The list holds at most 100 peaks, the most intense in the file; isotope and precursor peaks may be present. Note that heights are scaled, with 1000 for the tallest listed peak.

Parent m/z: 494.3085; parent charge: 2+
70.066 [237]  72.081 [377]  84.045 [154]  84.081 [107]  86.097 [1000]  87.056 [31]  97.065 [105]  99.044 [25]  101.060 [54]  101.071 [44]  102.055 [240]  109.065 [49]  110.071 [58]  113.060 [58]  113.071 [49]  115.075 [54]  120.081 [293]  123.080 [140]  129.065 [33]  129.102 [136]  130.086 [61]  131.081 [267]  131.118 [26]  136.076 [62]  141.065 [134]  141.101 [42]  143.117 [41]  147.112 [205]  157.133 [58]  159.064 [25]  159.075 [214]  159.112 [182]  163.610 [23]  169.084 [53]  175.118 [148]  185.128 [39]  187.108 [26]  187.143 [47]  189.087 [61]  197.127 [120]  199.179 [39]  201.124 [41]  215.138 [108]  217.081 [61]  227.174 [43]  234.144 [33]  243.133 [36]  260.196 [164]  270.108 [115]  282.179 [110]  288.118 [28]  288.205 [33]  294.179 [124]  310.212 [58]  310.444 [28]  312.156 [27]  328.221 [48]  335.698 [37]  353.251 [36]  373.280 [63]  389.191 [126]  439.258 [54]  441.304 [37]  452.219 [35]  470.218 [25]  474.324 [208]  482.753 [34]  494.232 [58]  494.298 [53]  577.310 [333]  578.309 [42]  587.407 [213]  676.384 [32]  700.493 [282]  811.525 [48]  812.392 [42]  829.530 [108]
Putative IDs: {"TGEILLTLK": "fair, 80%", "ASELLTLLK": "speculative, 10%"}
Assignments, taking the likeliest candidate: 84.045 [imm E-H2O], 84.081 [imm K-NH3], 86.097 [imm L/I], 102.055 [imm E], 129.102 [y1-H2O], 130.086 [y1-NH3], 131.081 [a2], 141.065 [b2-H2O], 147.112 [y1], 159.075 [b2], 260.196 [y2], 270.108 [b3-H2O], 288.118 [b3], 310.212 [internal LLT-H2O], 328.221 [internal LLT], 441.304 [internal ILLT], 474.324 [y4], 587.407 [y5], 700.493 [y6], 811.525 [y7-H2O], 829.530 [y7]

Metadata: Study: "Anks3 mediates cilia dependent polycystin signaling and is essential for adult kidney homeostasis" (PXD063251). Source species: Mus musculus. Digestion of the proteins employed trypsin. Acquisition was done on Q Exactive Plus.